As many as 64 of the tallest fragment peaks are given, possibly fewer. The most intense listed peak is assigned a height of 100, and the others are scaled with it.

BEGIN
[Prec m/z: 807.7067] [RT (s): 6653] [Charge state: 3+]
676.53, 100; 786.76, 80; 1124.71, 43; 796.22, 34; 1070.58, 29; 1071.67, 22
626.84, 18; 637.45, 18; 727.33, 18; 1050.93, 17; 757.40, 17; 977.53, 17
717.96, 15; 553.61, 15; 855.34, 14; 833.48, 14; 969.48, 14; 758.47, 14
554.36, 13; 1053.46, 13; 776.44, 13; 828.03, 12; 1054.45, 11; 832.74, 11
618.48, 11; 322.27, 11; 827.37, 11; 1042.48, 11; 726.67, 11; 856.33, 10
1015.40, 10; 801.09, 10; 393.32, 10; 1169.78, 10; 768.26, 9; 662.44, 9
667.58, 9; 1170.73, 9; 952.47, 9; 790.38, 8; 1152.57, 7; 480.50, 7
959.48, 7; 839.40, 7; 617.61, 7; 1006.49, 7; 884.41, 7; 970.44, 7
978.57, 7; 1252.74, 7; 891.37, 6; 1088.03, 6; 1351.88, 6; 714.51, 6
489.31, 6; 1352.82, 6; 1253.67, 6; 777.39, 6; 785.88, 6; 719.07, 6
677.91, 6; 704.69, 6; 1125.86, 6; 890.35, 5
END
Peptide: [TMT6plex]-MATENGGSFQVTNSMDEAFR
Estimated confidence: 99%
Chemical formula: C98[13C]4H158N27[15N]O36S2
Theoretical neutral mass: 2420.0939 Da
Error: +1.8 ppm
Bond coverage: 13 of 19
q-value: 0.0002
Source protein: ornithine carbamoyltransferase (PAPYR_676, M4QW99)
Protein positions: 258-277
Precursor neutral mass: 2420.098 Da
Order taken from the database: M1-E4, F9-Q10, D16-E17, F19-R20
Interpreted peaks: b11^2 at 676.53; y9 at 1070.58; y9 M+1 at 1071.67; b10^2 at 626.84; y5 at 637.45; b12^2 at 727.33; b18^2 at 1050.93; y13-H2O^2 at 757.40; b8 at 977.53; b12-H2O^2 at 717.96; y7 at 855.34; b6 at 833.48; y8 at 969.48; y9-NH3 at 1053.46; b5 at 776.44; y2 at 322.27; b14^2 at 827.37; b17^2 at 1015.40; y3 at 393.32; y6 at 768.26; b4 at 662.44; b11-H2O^2 at 667.58; y8-NH3 at 952.47; y10-NH3 at 1152.57; b8-H2O at 959.48; y8 M+1 at 970.44; b8 M+1 at 978.57; b10 at 1252.74; b8^2 at 489.31; b10 M+1 at 1253.67; b5 M+1 at 777.39; y14-H2O^2 at 785.88; b7 at 890.35

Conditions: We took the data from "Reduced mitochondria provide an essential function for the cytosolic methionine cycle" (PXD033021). The sample material stems from Paratrimastix pyriformis. The sample: material: cells; tmt channels: differential centrifugation subcellular fractions (LOPIT). Digestion of the proteins employed trypsin. Mass spectrometer Orbitrap Fusion, fragmentation CID. Fragment m/z values are accurate only to about 0.5.